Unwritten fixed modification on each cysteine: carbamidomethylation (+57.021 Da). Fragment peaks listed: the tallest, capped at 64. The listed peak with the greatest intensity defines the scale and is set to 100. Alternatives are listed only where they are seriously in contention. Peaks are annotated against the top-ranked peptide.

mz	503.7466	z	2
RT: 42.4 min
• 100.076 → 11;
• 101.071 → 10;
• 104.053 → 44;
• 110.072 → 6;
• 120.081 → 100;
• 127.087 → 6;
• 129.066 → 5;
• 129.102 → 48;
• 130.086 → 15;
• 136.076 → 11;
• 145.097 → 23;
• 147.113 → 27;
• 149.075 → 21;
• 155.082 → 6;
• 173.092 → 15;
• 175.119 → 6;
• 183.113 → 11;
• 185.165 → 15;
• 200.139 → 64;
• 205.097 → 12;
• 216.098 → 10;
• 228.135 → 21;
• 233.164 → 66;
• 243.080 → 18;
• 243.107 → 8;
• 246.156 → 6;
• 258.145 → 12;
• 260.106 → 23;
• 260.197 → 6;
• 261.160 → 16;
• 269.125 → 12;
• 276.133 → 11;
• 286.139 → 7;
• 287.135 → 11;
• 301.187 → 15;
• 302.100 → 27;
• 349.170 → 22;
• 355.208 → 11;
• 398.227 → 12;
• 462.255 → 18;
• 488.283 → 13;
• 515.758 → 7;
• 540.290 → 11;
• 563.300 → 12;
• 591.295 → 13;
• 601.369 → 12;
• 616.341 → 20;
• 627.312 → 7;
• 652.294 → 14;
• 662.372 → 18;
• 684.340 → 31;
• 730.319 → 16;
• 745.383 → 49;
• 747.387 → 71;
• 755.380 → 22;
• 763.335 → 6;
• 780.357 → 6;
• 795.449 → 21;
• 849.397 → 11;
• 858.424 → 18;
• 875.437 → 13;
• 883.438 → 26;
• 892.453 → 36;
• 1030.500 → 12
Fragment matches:
147.113 y1 +K
349.170 y3 +SD
462.255 y4 +I
591.295 y5 +E
747.387 y7 +GV
875.437 y8 +Q
260.106 b2 +MQ
129.102 y1-H2O
130.086 y1-NH3
858.424 y8-NH3
243.080 b2-NH3
286.139 int. GVE
101.071 imm Q
104.053 imm M
First choice: MQGVEISDK - firm, 99%
Modifications: none; Calculated monoisotopic mass: 1005.4801 Da; Mass error: -1.4 ppm; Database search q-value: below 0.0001; Order taken from the database: G3-V4, S7-D8

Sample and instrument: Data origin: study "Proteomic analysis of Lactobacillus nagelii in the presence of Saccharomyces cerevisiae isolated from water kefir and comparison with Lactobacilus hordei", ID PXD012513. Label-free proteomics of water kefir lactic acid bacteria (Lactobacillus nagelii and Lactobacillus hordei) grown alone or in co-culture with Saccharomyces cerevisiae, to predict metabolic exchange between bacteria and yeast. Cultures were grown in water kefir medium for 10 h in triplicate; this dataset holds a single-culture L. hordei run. The sample: organism: Liquorilactobacillus hordei; strain: TMW 1.1822; material: whole culture cells; treatment: none (single culture); time: 10 hour; medium: water kefir medium. The protease here was trypsin. Fragmentation by HCD; spectra measured on Q Exactive HF.